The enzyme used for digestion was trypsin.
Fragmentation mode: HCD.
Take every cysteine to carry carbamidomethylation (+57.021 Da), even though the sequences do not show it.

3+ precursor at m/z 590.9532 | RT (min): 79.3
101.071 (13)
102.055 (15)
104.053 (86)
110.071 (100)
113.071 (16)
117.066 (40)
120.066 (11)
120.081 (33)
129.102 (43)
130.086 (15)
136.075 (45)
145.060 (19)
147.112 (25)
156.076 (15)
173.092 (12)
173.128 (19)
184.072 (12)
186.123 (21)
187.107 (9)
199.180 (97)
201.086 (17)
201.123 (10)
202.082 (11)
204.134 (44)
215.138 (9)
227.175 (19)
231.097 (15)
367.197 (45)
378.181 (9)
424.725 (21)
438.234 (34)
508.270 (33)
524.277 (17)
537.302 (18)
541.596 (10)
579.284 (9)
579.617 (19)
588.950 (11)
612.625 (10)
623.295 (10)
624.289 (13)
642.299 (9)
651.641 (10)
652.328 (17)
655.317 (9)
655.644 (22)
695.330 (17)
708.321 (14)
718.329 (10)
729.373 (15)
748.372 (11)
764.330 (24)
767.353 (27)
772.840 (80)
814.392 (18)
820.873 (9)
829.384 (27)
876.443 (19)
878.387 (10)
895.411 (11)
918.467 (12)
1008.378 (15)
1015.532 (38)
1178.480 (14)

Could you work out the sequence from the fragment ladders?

With a charge of 3+, the precursor at m/z 590.9532 amounts to 1769.838 Da as a neutral molecule.

In the y series, reading runs from the C-terminus and begins at water plus a proton (19.018):
y1 147.112: +128.094 = K
y2 204.134: +57.022 = G
y3 367.197: +163.063 = Y
y4 438.234: +71.037 = A
y5 537.302: +99.068 = V
y6 652.328: +115.026 = D
y7 767.353: +115.025 = D
y8 895.411: +128.058 = Q
Subtracting the last y ion from MH+: 875.43 = a stretch that the mass alone does not identify

b ions in order from the N-terminus, measured from a proton (1.007):
b2 227.175: +226.168 = a mass that would fit L/I + L/I
b(n) 729.373: +502.198 = a stretch that the mass alone does not identify
b(n) 876.443: +147.070 = F

These steps get as far as [226.168 Da][502.198 Da]FQDDVAYGK, leaving the gaps open.

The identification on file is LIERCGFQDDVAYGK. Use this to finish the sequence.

226.168: LI, 226.168 by calculation
502.198: ERC(cam)G, 502.196 by calculation
Peptide mass: 1769.841 Da (calculated).

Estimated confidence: secure, 99%
Fragment ions: 147.112 is y1+; 204.134 is y2+; 367.197 is y3+; 438.234 is y4+; 537.302 is y5+; 652.328 is y6+; 767.353 is y7+; 895.411 is y8+; 708.321 is y12++; 772.840 is y13++; 829.384 is y14++; 227.175 is b2+; 729.373 is b6+; 876.443 is b7+; 129.102 is y1-H2O+; 130.086 is y1-NH3+; 186.123 is y2-H2O+; 187.107 is y2-NH3+; 878.387 is y8-NH3+; 764.330 is y13-NH3++; 820.873 is y14-NH3++; 655.317 is b5-NH3+; 199.180 is a2+; 101.071 is Q immonium; 102.055 is E immonium; 120.081 is F immonium; 136.075 is Y immonium